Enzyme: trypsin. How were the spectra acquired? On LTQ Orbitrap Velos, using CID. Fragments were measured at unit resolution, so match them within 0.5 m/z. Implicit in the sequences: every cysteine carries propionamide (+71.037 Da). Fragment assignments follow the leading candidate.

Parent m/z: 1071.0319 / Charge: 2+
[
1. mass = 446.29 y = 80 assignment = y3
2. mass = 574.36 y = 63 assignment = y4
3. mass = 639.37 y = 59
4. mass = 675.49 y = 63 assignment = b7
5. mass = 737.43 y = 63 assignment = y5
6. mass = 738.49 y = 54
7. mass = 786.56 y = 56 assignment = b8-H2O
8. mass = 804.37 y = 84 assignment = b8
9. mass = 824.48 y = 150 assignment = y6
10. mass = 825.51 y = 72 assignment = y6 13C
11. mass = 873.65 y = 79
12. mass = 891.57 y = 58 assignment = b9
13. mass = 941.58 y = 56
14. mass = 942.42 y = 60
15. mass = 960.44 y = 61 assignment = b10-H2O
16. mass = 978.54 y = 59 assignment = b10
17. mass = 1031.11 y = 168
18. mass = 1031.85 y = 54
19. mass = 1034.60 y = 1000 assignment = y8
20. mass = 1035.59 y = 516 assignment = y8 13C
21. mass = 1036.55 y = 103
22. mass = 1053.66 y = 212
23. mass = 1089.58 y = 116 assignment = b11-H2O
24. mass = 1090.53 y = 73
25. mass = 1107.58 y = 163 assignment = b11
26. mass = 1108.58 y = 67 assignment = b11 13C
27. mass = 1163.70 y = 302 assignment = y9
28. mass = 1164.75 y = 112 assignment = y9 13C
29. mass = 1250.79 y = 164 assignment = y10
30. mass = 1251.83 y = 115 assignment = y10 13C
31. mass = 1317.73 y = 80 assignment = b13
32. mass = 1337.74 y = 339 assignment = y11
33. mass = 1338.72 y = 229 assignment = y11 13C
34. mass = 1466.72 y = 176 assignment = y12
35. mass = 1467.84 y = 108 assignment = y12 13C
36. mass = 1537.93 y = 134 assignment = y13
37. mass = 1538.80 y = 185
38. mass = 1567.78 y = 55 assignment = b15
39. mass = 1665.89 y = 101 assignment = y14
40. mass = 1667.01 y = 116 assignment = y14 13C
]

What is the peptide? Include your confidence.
{"AAFSVQAESSEPLSYQWLK": "firm, 99%"}

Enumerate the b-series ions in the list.
b7, b8, b9, b10, b11, b13 and b15.